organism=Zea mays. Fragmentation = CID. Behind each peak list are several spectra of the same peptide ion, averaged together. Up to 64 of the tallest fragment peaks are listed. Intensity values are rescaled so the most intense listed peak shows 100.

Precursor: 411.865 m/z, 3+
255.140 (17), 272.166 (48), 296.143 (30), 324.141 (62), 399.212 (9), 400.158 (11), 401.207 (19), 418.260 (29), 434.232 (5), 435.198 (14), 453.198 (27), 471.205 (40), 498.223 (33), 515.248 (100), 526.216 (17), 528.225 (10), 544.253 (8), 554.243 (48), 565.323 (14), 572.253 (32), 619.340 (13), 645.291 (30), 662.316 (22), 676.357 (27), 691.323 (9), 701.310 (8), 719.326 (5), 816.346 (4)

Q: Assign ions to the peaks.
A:
ion	m/z
y2 +PR	272.166
y3 +E	401.207
y4 +N	515.248
y5 +F	662.316
b2 +HW	324.141
b3 +F	471.205
b4 +T	572.253
b5 +F	719.326
y2-NH3	255.140
y4-NH3	498.223
y5-NH3	645.291
b3-H2O	453.198
b4-H2O	554.243
b5-H2O	701.310
a2	296.143
a4	544.253
a5	691.323
int. WFT	435.198

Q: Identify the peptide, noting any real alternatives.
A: HWFTFNEPR [99%]